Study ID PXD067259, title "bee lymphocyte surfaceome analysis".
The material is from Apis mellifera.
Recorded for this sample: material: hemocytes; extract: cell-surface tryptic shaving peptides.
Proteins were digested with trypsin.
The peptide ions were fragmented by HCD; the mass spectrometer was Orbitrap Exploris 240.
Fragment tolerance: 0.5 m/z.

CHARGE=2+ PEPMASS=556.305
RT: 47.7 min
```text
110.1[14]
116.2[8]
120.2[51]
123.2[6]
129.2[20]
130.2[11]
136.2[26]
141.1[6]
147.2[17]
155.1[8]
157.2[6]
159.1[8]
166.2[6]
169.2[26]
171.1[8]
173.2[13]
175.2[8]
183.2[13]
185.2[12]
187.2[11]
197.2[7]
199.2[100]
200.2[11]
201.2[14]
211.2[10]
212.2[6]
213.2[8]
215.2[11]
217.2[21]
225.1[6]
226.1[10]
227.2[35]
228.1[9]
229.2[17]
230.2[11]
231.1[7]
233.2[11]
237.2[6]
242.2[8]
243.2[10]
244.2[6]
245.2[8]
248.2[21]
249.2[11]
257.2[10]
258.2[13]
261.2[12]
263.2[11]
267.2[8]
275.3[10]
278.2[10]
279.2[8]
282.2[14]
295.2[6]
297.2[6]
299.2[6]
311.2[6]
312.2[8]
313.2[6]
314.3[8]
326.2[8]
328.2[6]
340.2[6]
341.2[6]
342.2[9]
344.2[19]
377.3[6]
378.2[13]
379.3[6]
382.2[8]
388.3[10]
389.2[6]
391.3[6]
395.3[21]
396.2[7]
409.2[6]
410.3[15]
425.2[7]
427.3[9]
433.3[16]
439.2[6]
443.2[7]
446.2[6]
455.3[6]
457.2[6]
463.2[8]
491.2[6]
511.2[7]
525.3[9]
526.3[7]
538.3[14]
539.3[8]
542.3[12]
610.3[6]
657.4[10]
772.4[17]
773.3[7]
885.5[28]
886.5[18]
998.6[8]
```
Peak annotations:
* 199.2 = a2
* 120.2 = immonium F
* 227.2 = b2
* 885.5 = y7
* 395.3 = y3
* 248.2 = y2
* 129.2 = y1-H2O
* 886.5 = y7 isotope
* 147.2 = y1
* 772.4 = y6
* 542.3 = y4
* 657.4 = y5
* 525.3 = y4-NH3
* 312.2 = a3
* 998.6 = y8
* 396.2 = y3 isotope
* 773.3 = y6 isotope
* 443.2 = y7 2+
* 377.3 = y3-H2O
* 340.2 = b3
* 455.3 = b4
Likeliest peptide: LLLDDFFTK
Assignment confidence: firm
PTMs: none | Molecular formula: C54H82N10O15 | Theoretical neutral mass: 1110.5961 Da | Matched intensity: 36% | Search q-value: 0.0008 | Termini: one end was not made by the enzyme | Order not shown by the fragments: none